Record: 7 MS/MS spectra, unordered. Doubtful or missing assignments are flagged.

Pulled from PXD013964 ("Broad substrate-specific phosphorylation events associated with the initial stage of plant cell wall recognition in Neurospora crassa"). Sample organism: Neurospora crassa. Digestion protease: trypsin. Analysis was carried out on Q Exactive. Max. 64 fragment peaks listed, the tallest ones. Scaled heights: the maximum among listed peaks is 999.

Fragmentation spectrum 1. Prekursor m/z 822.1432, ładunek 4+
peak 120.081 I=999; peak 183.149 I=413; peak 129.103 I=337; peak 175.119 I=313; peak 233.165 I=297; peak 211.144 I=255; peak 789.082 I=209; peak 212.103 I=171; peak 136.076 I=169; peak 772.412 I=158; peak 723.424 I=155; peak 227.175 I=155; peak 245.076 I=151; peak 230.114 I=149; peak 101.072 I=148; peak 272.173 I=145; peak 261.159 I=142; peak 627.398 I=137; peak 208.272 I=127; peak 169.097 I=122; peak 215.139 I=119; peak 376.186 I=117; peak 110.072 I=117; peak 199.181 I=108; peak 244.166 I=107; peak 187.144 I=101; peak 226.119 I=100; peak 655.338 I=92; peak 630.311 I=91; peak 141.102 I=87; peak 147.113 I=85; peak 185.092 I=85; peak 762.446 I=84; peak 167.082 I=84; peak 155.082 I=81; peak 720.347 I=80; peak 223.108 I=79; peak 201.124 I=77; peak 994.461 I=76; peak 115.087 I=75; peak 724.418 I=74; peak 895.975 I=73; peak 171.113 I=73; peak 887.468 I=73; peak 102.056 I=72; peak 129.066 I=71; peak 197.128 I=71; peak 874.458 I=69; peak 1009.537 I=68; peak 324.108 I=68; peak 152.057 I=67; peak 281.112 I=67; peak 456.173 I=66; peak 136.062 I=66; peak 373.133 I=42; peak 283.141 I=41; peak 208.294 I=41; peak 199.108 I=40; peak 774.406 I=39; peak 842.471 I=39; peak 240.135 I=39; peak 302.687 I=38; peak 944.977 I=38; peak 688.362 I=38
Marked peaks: 175.119 (y1); 627.398 (y5); 261.159 (b2); 376.186 (b3); 944.977 (y16-98(2+)); 233.165 (a2); 373.133 (internal DEQ); 101.072 (Imm-Q); 102.056 (Imm-E); 120.081 (Imm-F)
Best candidate: FLDEQTQPILNPET[Phospho]EKTSRPSS[Phospho]PVKQR
Estimated probability: 0.10
Not ruled out: FLDEQTQPILNPETEKTS[Phospho]RPSS[Phospho]PVKQR (0.10); FLDEQTQPILNPETEKTSRPS[Phospho]S[Phospho]PVKQR (0.10); FLDEQT[Phospho]QPILNPETEKTSRPSS[Phospho]PVKQR (0.10); something unlisted (0.60)
The peaks do not settle the modification site.

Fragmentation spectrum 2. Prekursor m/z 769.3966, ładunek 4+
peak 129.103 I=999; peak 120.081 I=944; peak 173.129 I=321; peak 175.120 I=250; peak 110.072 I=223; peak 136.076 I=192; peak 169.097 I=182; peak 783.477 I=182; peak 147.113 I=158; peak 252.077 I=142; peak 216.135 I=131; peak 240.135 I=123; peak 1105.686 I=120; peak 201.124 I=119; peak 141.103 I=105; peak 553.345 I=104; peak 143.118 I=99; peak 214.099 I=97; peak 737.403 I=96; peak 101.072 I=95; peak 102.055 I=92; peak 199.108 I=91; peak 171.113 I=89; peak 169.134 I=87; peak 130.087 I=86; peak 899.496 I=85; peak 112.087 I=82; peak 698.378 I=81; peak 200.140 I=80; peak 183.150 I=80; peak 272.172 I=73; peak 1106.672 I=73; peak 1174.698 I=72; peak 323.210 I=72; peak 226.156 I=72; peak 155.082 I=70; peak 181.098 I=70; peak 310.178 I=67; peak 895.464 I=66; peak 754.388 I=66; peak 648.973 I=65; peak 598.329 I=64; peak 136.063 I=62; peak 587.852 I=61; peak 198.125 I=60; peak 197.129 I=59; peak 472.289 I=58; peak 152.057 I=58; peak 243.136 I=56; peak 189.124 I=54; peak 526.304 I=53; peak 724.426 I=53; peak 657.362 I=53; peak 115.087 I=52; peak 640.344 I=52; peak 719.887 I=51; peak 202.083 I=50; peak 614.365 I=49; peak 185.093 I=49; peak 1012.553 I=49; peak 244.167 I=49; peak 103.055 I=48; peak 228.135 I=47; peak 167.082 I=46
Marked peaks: 175.120 (y1); 472.289 (y4); 783.477 (y7); 1105.686 (y10); 553.345 (y10(2+)); 899.496 (y17(2+)); 216.135 (b2); 228.135 (y4-17(2+)); 1174.698 (y11-98); 587.852 (y11-98(2+)); 198.125 (b2-18); 199.108 (b2-17); 101.072 (Imm-Q); 102.055 (Imm-E); 112.087 (Imm-R-17)
Best candidate: SKNQSGISSSATEGPVGSKS[Phospho]PPKPLTPSIR
Estimated probability: 0.60
Not ruled out: something unlisted (0.40)

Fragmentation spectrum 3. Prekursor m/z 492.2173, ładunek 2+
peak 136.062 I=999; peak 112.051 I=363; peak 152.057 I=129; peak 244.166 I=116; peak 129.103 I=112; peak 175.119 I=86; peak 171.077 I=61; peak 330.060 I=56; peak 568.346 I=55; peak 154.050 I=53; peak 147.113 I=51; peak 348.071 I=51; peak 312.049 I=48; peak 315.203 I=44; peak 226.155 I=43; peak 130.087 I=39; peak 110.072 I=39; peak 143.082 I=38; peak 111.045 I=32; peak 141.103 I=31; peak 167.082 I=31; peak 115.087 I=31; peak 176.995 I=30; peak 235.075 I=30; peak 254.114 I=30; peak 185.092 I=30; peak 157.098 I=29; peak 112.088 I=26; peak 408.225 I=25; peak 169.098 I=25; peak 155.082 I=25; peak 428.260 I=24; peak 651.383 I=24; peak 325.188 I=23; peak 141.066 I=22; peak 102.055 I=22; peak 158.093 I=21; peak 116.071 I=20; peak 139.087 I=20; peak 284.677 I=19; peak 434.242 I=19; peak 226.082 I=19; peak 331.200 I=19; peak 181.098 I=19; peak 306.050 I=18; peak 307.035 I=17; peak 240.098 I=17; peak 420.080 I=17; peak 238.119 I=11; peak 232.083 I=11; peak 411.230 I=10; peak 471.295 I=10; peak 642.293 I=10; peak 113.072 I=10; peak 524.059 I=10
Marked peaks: 147.113 (y1); 244.166 (y2); 315.203 (y3); 471.295 (y5); 568.346 (y6); 284.677 (y6(2+)); 235.075 (b2); 129.103 (y1-18); 130.087 (y1-17); 226.155 (y2-18); 651.383 (y7-98); 171.077 (b2-64); 642.293 (b7-98)
Best candidate: SM[Oxidation]T[Phospho]PGVAPK
Estimated probability: 0.85
Not ruled out: something unlisted (0.15)
PTMs: oxidation on M2 and phosphorylation on T3
Elemental formula: C38H67N10O16PS

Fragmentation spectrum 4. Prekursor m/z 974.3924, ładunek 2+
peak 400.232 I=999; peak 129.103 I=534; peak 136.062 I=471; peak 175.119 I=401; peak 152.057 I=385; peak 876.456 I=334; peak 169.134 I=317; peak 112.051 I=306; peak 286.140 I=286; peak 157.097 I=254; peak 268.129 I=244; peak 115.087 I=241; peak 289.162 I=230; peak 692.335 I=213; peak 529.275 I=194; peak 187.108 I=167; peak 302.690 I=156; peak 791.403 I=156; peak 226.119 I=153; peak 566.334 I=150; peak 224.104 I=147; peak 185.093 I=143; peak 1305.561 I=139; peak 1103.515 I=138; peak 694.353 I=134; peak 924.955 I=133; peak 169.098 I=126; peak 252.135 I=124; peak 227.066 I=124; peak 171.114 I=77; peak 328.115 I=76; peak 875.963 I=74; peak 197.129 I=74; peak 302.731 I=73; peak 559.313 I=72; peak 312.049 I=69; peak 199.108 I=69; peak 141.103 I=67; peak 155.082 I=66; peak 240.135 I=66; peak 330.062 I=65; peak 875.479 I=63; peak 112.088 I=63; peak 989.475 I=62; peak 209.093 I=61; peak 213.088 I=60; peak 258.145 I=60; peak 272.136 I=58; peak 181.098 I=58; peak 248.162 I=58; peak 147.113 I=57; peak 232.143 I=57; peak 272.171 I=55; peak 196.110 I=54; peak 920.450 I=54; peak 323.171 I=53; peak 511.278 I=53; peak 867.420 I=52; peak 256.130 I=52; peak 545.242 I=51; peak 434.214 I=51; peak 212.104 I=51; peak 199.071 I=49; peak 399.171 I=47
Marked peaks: 175.119 (y1); 232.143 (y2); 400.232 (y4); 529.275 (y5); 692.335 (y6); 791.403 (y7); 920.450 (y8); 185.093 (b2); 286.140 (b3); 545.242 (b5); 989.475 (y9-98); 1103.515 (y10-98); 1305.561 (y12-98); 268.129 (b3-18); 399.171 (b4-18); 157.097 (a2); 258.145 (a3); 226.119 (internal PAG); 112.088 (Imm-R-17)
Best candidate: SPTMQSDNS[Phospho]EVYEPAGR
Estimated probability: 0.95
Not ruled out: -
PTMs: phosphorylation on S9
Elemental formula: C76H119N22O34PS

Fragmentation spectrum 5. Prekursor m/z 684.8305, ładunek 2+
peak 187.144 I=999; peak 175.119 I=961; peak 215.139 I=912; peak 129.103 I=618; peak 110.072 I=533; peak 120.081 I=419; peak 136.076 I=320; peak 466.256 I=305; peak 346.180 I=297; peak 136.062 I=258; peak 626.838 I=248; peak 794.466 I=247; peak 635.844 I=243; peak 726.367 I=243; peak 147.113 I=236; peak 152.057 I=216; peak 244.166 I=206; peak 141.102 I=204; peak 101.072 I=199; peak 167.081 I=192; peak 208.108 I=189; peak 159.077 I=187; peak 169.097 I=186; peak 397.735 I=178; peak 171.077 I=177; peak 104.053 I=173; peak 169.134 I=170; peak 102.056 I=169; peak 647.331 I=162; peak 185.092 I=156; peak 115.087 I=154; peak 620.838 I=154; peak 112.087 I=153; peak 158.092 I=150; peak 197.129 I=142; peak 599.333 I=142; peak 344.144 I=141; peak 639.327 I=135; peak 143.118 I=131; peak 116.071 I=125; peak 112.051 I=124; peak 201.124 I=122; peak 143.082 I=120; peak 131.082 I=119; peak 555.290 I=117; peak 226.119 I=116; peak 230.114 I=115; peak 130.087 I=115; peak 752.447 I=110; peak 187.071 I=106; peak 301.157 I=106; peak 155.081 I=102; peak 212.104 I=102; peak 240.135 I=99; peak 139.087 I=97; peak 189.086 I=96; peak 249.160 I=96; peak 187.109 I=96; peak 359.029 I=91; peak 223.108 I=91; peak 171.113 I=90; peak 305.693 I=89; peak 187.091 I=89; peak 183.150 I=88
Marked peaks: 175.119 (y1); 215.139 (b2); 346.180 (b3); 158.092 (y1-17); 305.693 (y5-98(2+)); 794.466 (y7-98); 397.735 (y7-98(2+)); 197.129 (b2-18); 187.144 (a2); 635.844 (p-98(2+)); 104.053 (Imm-M); 112.087 (Imm-R-17)
Best candidate: TIMMPSS[Phospho]PIRR
Estimated probability: 0.70
Not ruled out: TIMMPS[Phospho]SPIRR (0.30)
The peaks do not settle the modification site.

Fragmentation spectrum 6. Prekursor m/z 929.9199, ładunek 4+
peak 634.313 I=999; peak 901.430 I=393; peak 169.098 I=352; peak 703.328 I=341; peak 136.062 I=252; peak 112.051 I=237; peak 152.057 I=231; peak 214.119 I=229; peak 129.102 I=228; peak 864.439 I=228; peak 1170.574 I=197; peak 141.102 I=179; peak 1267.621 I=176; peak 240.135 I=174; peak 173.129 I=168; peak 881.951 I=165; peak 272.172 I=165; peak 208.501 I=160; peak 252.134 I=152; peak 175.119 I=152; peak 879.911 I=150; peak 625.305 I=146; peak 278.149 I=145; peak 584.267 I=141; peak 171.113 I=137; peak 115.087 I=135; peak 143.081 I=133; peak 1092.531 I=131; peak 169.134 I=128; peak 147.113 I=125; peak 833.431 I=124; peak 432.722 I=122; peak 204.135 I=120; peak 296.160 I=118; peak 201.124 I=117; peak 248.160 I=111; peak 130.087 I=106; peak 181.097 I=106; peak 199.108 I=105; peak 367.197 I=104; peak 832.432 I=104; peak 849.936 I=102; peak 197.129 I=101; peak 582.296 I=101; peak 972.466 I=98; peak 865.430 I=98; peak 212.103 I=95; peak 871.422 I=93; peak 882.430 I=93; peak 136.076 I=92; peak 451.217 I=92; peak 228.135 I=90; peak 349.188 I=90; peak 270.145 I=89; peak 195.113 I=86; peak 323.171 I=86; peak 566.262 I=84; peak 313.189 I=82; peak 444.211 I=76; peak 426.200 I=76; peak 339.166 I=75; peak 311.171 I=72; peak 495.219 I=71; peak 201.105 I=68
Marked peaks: 147.113 (y1); 248.160 (y2); 703.328 (y6); 901.430 (y8); 451.217 (y8(2+)); 972.466 (y9); 1170.574 (y11); 1267.621 (y12); 634.313 (y12(2+)); 201.124 (b2); 444.211 (b5); 871.422 (b10); 129.102 (y1-18); 130.087 (y1-17); 625.305 (y12-18(2+)); 240.135 (b3-18); 426.200 (b5-18); 584.267 (b7-18); 173.129 (a2); 214.119 (internal AAA); 252.134 (internal PAT-18); 270.145 (internal PAT); 278.149 (internal PTP-18); 296.160 (internal PTP); 311.171 (internal AAAP); 367.197 (internal APPT)
Best candidate: SLGDASAPATS[Phospho]PTPDSGS[Phospho]PVIAAAPAPPTAPTPNDETK
Estimated probability: 0.30
Not ruled out: SLGDASAPATS[Phospho]PT[Phospho]PDSGSPVIAAAPAPPTAPTPNDETK (0.20); SLGDASAPATSPT[Phospho]PDSGS[Phospho]PVIAAAPAPPTAPTPNDETK (0.20); SLGDASAPATS[Phospho]PTPDS[Phospho]GSPVIAAAPAPPTAPTPNDETK (0.05); something unlisted (0.25)
The peaks do not settle the modification site.

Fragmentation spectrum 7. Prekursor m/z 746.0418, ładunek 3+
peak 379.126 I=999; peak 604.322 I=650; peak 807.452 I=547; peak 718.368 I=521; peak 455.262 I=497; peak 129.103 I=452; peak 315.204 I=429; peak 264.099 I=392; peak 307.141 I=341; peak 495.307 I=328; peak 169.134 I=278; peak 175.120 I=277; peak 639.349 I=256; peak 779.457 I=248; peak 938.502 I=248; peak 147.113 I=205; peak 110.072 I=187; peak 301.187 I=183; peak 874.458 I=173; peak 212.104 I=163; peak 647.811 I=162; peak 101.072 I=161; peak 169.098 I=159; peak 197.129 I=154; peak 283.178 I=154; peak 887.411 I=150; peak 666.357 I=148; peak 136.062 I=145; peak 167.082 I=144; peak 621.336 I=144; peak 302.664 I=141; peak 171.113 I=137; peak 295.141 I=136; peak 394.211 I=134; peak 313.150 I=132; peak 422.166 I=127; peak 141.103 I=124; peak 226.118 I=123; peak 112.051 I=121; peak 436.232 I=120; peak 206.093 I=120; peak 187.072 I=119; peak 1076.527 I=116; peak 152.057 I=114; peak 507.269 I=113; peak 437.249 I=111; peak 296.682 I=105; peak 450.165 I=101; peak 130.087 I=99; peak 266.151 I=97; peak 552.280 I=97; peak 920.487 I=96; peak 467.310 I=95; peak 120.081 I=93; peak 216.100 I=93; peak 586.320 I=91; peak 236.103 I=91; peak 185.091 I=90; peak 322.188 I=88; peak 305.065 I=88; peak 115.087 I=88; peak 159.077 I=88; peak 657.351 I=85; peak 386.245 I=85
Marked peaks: 147.113 (y1); 301.187 (y3); 455.262 (y5); 639.349 (y7); 938.502 (y10); 495.307 (b5); 296.682 (b6(2+)); 807.452 (b8); 129.103 (y1-18); 130.087 (y1-17); 283.178 (y3-18); 621.336 (y7-18); 920.487 (y10-18); 666.357 (y14-98(2+)); 467.310 (a5); 779.457 (a8); 212.104 (internal GPG); 266.151 (internal PAP); 295.141 (internal PSQ-18); 313.150 (internal PSQ); 101.072 (Imm-Q)
Best candidate: GRLPAPSQPVS[Phospho]QPTTPSPGPGK
Estimated probability: 0.80
Not ruled out: GRLPAPSQPVSQPTT[Phospho]PSPGPGK (0.05); something unlisted (0.15)
The peaks do not settle the modification site.